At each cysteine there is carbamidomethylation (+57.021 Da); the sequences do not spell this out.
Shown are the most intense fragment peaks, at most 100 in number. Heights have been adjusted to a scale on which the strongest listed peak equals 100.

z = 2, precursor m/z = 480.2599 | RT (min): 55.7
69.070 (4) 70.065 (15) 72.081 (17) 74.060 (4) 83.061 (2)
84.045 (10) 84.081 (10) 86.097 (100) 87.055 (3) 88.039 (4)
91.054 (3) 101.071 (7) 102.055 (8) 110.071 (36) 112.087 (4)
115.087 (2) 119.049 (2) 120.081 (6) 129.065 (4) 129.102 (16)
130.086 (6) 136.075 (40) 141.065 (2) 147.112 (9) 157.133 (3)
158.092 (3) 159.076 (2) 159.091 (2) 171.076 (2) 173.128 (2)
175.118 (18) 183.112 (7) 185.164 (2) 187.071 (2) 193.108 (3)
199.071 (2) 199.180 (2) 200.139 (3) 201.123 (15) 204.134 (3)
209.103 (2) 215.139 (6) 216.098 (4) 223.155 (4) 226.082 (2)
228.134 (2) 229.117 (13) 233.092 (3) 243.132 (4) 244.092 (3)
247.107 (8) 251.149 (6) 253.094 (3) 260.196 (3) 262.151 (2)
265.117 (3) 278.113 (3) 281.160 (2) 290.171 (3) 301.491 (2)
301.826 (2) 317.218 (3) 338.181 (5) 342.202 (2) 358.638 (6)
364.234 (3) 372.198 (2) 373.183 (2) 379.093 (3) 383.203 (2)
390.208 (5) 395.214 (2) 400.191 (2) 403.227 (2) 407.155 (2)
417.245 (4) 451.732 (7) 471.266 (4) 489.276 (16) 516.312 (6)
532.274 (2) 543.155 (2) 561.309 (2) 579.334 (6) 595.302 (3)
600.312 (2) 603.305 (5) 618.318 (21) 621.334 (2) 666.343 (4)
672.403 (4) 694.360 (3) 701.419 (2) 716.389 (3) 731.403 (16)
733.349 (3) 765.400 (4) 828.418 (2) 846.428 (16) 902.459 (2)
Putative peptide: IDIEVQSR (almost certain)
PTMs: none
Formula: C40H70N12O15
Mass error: -3.2 ppm
Intensity explained: 45%
Bonds covered: 7 of 7
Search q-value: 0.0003
Source protein: Uncharacterized protein (MEDL_9578, A0A8S3QH57)
Residues: 172-179
Stretches of unproven order: none
Matched peaks: imm(V) at 72.081, imm(E-H2O) at 84.045, imm(L/I) at 86.097, imm(D) at 88.039, imm(Q) at 101.071, imm(E) at 102.055, imm(R-NH3) at 112.087, y1-NH3+ at 158.092, y1+ at 175.118, a2+ at 201.123, b2+ at 229.117, y2+ at 262.151, b3+ at 342.202, y3-H2O+ at 372.198, y3-NH3+ at 373.183, y3+ at 390.208, y4-H2O+ at 471.266, y4+ at 489.276, y5-H2O+ at 600.312, y5+ at 618.318, y6+ at 731.403, y7-H2O+ at 828.418, y7+ at 846.428

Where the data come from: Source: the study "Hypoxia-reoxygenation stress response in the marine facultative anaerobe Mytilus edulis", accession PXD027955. Sample from Mytilus edulis. Protease for the digest: trypsin. Instrument of acquisition: Q Exactive.